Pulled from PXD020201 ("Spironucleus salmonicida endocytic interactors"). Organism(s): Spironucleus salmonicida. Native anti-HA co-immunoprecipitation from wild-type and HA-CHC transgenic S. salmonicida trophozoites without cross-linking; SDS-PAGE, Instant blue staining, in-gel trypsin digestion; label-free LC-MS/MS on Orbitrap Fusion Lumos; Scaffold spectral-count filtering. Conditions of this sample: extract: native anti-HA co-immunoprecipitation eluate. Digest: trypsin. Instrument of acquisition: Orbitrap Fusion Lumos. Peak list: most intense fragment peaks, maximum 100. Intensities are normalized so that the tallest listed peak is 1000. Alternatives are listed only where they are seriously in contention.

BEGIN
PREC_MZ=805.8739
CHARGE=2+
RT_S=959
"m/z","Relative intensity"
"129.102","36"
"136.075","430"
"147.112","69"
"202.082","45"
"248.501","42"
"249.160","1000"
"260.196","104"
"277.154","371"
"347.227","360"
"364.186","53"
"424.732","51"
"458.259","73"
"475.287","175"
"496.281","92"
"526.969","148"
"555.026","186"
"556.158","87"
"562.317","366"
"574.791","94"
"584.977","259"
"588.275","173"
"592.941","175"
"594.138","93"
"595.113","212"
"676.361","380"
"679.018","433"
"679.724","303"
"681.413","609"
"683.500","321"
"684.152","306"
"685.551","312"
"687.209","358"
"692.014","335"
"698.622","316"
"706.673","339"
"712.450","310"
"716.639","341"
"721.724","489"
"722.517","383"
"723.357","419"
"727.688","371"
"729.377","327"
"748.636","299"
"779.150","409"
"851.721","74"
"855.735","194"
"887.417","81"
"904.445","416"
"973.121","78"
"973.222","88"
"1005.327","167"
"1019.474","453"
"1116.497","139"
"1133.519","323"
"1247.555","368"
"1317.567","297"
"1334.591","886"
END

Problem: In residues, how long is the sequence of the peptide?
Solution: Residues: 14.

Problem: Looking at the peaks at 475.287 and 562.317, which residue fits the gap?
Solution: Gap 87.030: serine (S), residue mass 87.032.

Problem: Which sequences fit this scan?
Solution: YLSNNDNNNSQSLK
Match probability: 99%
Also possible: none

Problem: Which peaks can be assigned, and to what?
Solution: [(129.102, "y_1-18"), (136.075, "Y immonium"), (147.112, "y_1"), (202.082, "int SN"), (249.160, "a_2"), (260.196, "y_2"), (277.154, "b_2"), (347.227, "y_3"), (364.186, "b_3"), (458.259, "y_4-17"), (475.287, "y_4"), (562.317, "y_5"), (676.361, "y_6"), (887.417, "y_8-17"), (904.445, "y_8"), (1019.474, "y_9"), (1116.497, "y_10-17"), (1133.519, "y_10"), (1247.555, "y_11"), (1317.567, "y_12-17"), (1334.591, "y_12")]

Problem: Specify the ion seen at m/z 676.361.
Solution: The ion observed at m/z 676.361 is y_6. It represents the last 6 residues (NSQSLK), charge 1+.

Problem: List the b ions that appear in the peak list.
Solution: b2 and b3.

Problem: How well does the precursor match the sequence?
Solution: Error in ppm: 0.0 (calculated m/z 805.8739).